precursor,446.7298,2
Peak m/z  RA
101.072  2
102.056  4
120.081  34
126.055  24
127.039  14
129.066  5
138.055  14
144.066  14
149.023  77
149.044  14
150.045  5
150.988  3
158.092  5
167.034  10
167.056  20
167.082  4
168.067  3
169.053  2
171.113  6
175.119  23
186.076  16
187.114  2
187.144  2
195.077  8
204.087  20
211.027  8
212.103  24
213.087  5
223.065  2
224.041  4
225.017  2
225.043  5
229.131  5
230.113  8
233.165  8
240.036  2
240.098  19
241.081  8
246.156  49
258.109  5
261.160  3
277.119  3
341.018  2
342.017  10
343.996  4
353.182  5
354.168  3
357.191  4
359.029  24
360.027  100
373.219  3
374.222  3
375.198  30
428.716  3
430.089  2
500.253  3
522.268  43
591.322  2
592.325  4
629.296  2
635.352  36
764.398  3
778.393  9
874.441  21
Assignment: QELFEAR
Match confidence: very strong
Modified residues: none; Theoretical neutral mass: 891.4450 Da; Precursor error: +0.0 ppm; Share of listed intensity explained: 36%; Backbone bonds with an ion: 6 of 6; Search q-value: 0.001; Termini: one end was not made by the enzyme
Explained peaks: 101.072 is a1; 102.056 is immonium E; 120.081 is immonium F; 158.092 is y1-NH3; 175.119 is y1; 229.131 is y2-NH3; 230.113 is a2; 240.098 is b2-H2O; 241.081 is b2-NH3; 246.156 is y2; 258.109 is b2; 353.182 is b3-H2O; 354.168 is b3-NH3; 357.191 is y3-H2O; 375.198 is y3; 500.253 is b4-H2O; 522.268 is y4; 629.296 is b5-H2O; 635.352 is y5; 764.398 is y6

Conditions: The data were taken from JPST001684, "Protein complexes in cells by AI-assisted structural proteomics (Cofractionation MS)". Species sampled: Bacillus subtilis subsp. subtilis str. 168. Conditions of this sample: strain: 168. Proteolytic enzyme: trypsin. These spectra were measured on Q Exactive.